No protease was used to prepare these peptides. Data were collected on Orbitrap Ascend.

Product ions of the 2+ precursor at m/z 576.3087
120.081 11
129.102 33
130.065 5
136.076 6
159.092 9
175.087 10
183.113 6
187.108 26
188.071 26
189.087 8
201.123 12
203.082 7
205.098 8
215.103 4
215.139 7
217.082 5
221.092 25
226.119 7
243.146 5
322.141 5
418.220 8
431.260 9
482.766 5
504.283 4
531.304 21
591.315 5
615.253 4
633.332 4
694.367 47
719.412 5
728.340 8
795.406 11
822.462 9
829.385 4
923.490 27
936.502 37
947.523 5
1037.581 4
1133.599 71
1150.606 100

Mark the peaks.
m/z 120.081: immonium F
m/z 159.092: immonium W
m/z 201.123: a2
m/z 205.098: y1
m/z 504.283: b4
m/z 633.332: b5
m/z 795.406: y6
m/z 947.523: b8

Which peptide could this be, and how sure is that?
EVKFEVSKW
Confidence in the match: near certain, 99%

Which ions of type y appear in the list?
y1 and y6.

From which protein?
2'-5'-oligoadenylate synthase 3 (OAS3, Q9Y6K5), residues 857 to 865.